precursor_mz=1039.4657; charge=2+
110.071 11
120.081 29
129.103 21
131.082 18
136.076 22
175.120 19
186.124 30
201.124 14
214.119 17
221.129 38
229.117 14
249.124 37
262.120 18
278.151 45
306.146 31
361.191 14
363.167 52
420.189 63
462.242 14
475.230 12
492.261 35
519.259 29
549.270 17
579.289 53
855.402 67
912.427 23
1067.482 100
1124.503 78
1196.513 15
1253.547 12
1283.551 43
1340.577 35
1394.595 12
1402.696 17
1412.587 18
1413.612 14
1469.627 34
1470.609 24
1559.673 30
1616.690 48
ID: TFNVFESEPD(cam)FESPYGR
Confidence in the match: 25%
Could also be: TFNVFESE(cam)PDFESPYGR, 20%; (cam)-TFNVFESEPDFESPYGR, 10%; TFNVFESEPDFE(cam)SPYGR, 5%
Identified fragments for the leading candidate: 120.081 F immonium; 136.076 Y immonium; 175.120 y1; 186.124 int(NV-CO); 214.119 int(NV); 221.129 a2; 249.124 b2; 262.120 int(FN); 363.167 b3; 475.230 y4-NH3; 492.261 y4; 579.289 y5; 855.402 y7; 1124.503 y9; 1253.547 y10; 1340.577 y11; 1469.627 y12; 1616.690 y13

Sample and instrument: Organism(s): Arabidopsis thaliana. Anti-FLAG immunoprecipitation of pupylated proteins, SDS-PAGE, in-gel trypsin digestion, C18 tip cleanup; Easy-nLC 1200 C18 42-min gradient, Orbitrap Fusion Lumos DDA, label-free quantification in Proteome Discoverer 2.2. The sample: strain: Col-0; extract: anti-FLAG immunoprecipitation of pupylated proteins. The digest was prepared with trypsin. The instrument was Orbitrap Fusion Lumos, and the fragmentation method was HCD.